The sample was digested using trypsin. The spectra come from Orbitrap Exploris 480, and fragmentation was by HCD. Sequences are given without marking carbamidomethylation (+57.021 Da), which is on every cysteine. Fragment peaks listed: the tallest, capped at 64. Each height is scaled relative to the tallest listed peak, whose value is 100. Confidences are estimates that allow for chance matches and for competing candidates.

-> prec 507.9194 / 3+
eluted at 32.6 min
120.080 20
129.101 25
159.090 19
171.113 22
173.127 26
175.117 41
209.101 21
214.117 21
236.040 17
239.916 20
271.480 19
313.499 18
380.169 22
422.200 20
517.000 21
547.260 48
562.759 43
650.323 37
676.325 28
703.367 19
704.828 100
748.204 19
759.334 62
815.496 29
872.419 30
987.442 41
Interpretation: IGGVAHDLPN[Deamidated]GWER (very strong, 98%)
Modifications: deamidation on N10
Molecular formula: C67H100N20O21
Theoretical neutral mass: 1520.7372 Da
Matched intensity: 68%
Cleavages seen: 8 of 13
Neutral mass: 1520.736 Da
Peaks accounted for:
120.080 20 ?
129.101 25 ?
159.090 19 imm(W)
171.113 22 b2
173.127 26 ?
175.117 41 y1
209.101 21 internal AH
214.117 21 internal GGV
236.040 17 ?
239.916 20 ?
271.480 19 ?
313.499 18 ?
380.169 22 y6²⁺
422.200 20 ?
517.000 21 ?
547.260 48 y4
562.759 43 y9²⁺
650.323 37 b7
676.325 28 y12²⁺
703.367 19 ?
704.828 100 y13²⁺
748.204 19 ?
759.334 62 y6
815.496 29 ?
872.419 30 y7
987.442 41 y8